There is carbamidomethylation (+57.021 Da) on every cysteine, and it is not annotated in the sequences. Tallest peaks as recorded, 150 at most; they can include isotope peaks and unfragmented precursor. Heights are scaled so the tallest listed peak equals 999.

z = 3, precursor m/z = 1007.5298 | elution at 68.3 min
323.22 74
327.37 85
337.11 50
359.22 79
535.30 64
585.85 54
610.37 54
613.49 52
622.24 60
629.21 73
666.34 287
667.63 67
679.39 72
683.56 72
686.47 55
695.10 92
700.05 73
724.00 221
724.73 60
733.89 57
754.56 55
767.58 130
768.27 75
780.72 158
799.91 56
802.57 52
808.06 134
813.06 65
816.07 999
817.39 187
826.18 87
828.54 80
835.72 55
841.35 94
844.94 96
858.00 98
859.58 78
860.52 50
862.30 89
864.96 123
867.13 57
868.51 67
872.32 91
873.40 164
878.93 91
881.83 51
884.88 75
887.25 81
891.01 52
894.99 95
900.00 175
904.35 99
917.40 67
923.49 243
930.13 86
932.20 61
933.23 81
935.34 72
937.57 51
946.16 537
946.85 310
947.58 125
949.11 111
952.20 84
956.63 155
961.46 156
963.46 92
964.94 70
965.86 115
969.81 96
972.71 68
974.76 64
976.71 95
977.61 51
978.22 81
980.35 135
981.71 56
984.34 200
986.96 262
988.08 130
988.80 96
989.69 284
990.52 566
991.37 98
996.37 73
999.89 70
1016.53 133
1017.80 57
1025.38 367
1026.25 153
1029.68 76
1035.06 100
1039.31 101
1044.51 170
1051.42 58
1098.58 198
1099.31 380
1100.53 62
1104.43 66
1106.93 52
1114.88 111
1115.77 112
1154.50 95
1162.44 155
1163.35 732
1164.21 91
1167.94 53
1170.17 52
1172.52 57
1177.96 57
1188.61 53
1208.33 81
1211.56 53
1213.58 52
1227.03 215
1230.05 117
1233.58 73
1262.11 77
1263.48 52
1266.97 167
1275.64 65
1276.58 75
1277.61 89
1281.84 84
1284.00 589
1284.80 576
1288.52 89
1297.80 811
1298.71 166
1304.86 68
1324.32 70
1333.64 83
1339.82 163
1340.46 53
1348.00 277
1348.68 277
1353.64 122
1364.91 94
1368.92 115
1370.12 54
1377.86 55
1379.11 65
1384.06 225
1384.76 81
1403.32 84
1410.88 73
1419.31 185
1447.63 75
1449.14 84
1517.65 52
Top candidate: AIAAQNQQFASFIGQGYYGTHTPAPILR (confidence 99%)
PTMs: none | Chemical formula: C138H206N38O39 | Precursor mass error: +12.3 ppm | Bond coverage: 14 of 27 | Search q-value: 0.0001 | Precursor neutral mass: 3019.568 Da | Order not shown by the fragments: A1-A4, N6-Q8, Q15-G16, Y17-T20, P23-A24, P25-R28
Labelled peaks: b(4) (327.37) | y(6) (666.34) | b(7)-18 (679.39) | y(12)^2 (695.10) | y(7) (767.58) | y(15)^2 (816.07) | y(16)^2 (872.32) | y(8) (904.35) | y(17)^2 (946.16) | y(18)^2 (989.69) | y(19)^2 (1025.38) | y(20)^2 (1098.58) | y(22)^2 or b(23)^2 (1227.03) | b(24)^2 (1262.11) | b(12) (1277.61) | y(23)^2 (1284.00) | y(24)^2 (1348.00) | b(14) (1447.63)

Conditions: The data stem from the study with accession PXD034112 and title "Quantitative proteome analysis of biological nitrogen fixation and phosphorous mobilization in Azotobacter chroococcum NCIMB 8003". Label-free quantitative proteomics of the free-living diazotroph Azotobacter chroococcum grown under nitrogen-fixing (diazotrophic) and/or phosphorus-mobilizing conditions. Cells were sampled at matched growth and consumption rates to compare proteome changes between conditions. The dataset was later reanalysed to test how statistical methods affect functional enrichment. The sample: organism: Azotobacter chroococcum; strain: NCIMB 8003; material: cells. Digestion was done with trypsin. Spectra were acquired by CID fragmentation; the instrument was Orbitrap Fusion. Fragment masses are of low resolution, good to about 0.5 m/z.